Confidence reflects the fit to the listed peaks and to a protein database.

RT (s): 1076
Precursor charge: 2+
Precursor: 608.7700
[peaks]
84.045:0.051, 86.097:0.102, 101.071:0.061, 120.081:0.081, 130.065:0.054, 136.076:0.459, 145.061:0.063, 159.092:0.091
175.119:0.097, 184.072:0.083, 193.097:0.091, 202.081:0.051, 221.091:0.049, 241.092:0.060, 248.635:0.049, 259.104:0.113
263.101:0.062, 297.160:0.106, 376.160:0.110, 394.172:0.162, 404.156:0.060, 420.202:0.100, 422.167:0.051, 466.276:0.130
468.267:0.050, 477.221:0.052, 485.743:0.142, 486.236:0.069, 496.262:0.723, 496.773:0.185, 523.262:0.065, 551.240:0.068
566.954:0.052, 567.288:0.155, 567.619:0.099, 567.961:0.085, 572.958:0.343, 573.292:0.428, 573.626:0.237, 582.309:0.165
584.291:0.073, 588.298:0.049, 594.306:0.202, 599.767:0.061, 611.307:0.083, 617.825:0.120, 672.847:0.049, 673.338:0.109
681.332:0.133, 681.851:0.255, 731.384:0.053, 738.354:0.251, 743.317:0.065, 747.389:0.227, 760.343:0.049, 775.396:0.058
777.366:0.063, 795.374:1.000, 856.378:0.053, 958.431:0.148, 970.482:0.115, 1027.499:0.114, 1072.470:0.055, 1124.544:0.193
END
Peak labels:
- 175.119: y1
- 523.262: y4
- 681.332: y6
- 738.354: y7
- 795.374: y8
- 958.431: y9
- 145.061: b2
- 202.081: b3
- 259.104: b4
- 422.167: b5
- 777.366: y8-H2O
- 184.072: b3-H2O
- 241.092: b4-H2O
- 404.156: b5-H2O
- 394.172: a5
- 599.767: parent-H2O^2+
- 120.081: imm. F
- 136.076: imm. Y
Shortlist: {"GSGGYGGSANSFR": "99%"}
PTMs: none
Formula: C50H73N17O19
Calculated mass: 1215.5269 Da
Mass error: -1.2 ppm
Bonds covered: 8 of 12
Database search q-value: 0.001
Protein match: ATP-dependent RNA helicase A (DHX9, Q08211)
Protein positions: 1195-1207
Measured neutral mass: 1215.525 Da
Specificity: one end was not made by the enzyme
Residues the ladder does not order: G1-S2, S8-A9, N10-F12

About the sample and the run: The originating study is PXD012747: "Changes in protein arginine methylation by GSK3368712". Species sampled: Homo sapiens. Digestion of the proteins employed trypsin. Fragmentation: HCD.